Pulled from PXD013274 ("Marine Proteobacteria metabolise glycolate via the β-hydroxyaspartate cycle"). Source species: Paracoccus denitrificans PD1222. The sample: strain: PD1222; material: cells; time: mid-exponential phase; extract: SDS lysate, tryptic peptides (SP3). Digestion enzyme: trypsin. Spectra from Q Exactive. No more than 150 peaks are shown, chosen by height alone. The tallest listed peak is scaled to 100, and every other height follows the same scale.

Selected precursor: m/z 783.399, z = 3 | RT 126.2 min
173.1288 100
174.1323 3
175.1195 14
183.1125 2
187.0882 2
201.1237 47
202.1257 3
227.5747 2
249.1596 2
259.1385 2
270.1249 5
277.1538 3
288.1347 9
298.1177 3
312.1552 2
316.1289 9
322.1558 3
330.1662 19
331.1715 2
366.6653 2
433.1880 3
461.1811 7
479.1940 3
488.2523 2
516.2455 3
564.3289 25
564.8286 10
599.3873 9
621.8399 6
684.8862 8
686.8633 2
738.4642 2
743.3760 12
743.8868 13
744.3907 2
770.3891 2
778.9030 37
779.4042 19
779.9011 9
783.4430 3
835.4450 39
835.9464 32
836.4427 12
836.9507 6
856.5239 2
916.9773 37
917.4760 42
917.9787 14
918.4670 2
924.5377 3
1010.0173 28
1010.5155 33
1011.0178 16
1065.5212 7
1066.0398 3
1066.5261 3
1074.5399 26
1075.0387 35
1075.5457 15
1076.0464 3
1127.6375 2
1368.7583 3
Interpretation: TVEWYLANEDWWRPLLTR [99%]
Chemical formula: C111H158N28O29; Calculated monoisotopic mass: 2347.1750 Da; Intensity explained: 90%; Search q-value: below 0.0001; From protein: dTDP-glucose 4,6-dehydratase (Pden_2121, A1B3W9); Location: 318-335; Organism: Paracoccus denitrificans; Stretches of unproven order: T1-V2, A7-E9, W11-R13, P14-T17
Fragment assignments:
175.1195  y1
599.3873  y5
564.3289  y8²⁺
621.8399  y9²⁺
778.9030  y12²⁺
835.4450  y13²⁺
916.9773  y14²⁺
1010.0173  y15²⁺
1074.5399  y16²⁺
201.1237  b2
330.1662  b3
516.2455  b4
259.1385  y2-NH3
738.4642  y6-NH3
924.5377  y7-NH3
770.3891  y12-NH3²⁺
183.1125  b2-H2O
312.1552  b3-H2O
173.1288  a2
488.2523  a4
249.1596  YL-CO internal
277.1538  YL internal
288.1347  EW-CO internal
298.1177  EW-H2O internal
316.1289  EW internal
461.1811  EWY-H2O internal
479.1940  EWY internal
174.1323  a2 isotope
202.1257  b2 isotope
331.1715  b3 isotope
564.8286  y8²⁺ isotope
779.4042  y12²⁺ isotope
779.9011  y12²⁺ 2nd isotope
835.9464  y13²⁺ isotope
836.4427  y13²⁺ 2nd isotope
836.9507  y13²⁺ 3rd isotope
917.4760  y14²⁺ isotope
917.9787  y14²⁺ 2nd isotope
1010.5155  y15²⁺ isotope
1011.0178  y15²⁺ 2nd isotope
1075.0387  y16²⁺ isotope
1075.5457  y16²⁺ 2nd isotope
1076.0464  y16²⁺ 3rd isotope